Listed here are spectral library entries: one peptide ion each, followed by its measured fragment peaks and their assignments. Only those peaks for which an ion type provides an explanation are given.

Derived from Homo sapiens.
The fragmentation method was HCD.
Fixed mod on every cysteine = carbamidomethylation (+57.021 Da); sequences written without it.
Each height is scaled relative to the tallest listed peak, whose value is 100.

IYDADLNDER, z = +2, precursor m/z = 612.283
-----
pk 136.076 60 (immonium Y)
pk 175.119 10 (y1)
pk 249.160 50 (a2)
pk 251.103 3 (internal YD-CO)
pk 277.155 9 (b2)
pk 279.098 7 (internal YD)
pk 302.099 3 (internal DAD)
pk 304.162 33 (y2)
pk 350.135 1 (internal YDA)
pk 392.182 9 (b3)
pk 419.189 1 (y3)
pk 516.202 2 (y4-NH3)
pk 533.232 10 (y4)
pk 646.315 31 (y5)
pk 761.343 19 (y6)
pk 815.356 1 (y7-NH3)
pk 832.379 35 (y7)
pk 929.398 1 (y8-H2O)
pk 930.382 5 (y8-NH3)
pk 947.407 100 (y8)
pk 1110.470 37 (y9)
-----
Estimated probability: 0.99